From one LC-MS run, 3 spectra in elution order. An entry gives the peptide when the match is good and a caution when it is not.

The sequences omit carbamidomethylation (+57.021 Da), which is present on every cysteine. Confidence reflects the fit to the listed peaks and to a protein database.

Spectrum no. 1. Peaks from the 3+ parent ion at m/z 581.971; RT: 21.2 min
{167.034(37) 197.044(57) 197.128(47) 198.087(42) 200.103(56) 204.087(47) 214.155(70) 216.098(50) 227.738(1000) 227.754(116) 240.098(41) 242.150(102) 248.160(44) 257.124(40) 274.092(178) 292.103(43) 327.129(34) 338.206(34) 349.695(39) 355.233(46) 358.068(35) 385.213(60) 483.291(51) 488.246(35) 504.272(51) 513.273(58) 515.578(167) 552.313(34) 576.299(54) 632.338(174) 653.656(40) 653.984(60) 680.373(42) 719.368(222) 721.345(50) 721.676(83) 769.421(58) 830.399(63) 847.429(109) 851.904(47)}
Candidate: QLLQSQAQQSGAQQTK, 99%
Molecular formula: C71H122N24O27
Matched intensity: 37%
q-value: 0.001
Explained peaks:
y7: 719.368
y6: 632.338
y8: 847.429
b2: 242.150
a2: 214.155
y8-17: 830.399
b7: 769.421
precursor-17^3: 576.299
b4: 483.291
y4: 504.272
int. SGA: 216.098
b3: 355.233
y2: 248.160
b6-18: 680.373
int. SGA-18: 198.087
int. GAQ: 257.124
y9^2: 488.246
b3-17: 338.206
b5-18: 552.313

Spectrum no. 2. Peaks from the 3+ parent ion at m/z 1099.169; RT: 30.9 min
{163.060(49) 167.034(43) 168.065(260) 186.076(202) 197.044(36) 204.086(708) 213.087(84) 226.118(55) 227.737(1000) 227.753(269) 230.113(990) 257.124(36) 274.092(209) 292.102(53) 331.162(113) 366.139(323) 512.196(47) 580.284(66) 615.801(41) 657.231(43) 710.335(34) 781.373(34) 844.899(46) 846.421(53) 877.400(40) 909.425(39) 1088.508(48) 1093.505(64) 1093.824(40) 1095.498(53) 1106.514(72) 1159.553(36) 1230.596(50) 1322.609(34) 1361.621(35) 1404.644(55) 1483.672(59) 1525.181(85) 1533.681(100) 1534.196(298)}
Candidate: NPHVQQAAQNAAMGAAQGAMNQPQTQYSATPN, 90%
Molecular formula: C135H211N45O48S2
Matched intensity: 35%
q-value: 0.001
Explained peaks:
y2: 230.113
y30-17^2: 1534.196
y3: 331.162
b30-17^2: 1525.181
y2-17: 213.087
y10: 1106.514
b11^2: 580.284
b8: 846.421
b22^2: 1095.498
b12: 1230.596
b17^2: 844.899
b12^2: 615.801
int. NAA: 257.124
b11: 1159.553
b26^2: 1322.609

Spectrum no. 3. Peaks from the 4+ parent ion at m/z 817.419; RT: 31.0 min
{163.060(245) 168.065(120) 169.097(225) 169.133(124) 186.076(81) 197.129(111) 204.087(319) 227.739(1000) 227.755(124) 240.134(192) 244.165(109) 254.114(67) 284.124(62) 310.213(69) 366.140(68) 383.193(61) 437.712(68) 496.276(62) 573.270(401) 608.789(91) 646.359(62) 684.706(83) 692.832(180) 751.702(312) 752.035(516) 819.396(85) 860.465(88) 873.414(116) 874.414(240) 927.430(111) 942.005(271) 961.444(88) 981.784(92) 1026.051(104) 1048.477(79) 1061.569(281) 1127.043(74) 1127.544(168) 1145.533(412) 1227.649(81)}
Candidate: ADPVLLN[+0.9840]NHSNLKPAPTVPAAPSSPDTTSEPK, 30%; alternatively ADPVLLNN[+0.9840]HSNLKPAPTVPAAPSSPDTTSEPK, 30%; alternatively ADPVLLNNHSN[+0.9840]LKPAPTVPAAPSSPDTTSEPK, 25%
The fragments leave the site open.
Explained peaks under the best match:
y11: 1145.533
y11^2: 573.270
b21^2: 1061.569
b18^2: 942.005
y8: 874.414
int. PAA: 240.134
y14^2: 692.832
y2: 244.165
b20^2: 1026.051
y12^2: 608.789
y9: 961.444
y10: 1048.477
int. PVL: 310.213
y8^2: 437.712
b5: 496.276
b3: 284.124
b4: 383.193

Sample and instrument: The peptides result from digestion with trypsin. Fragmentation: HCD.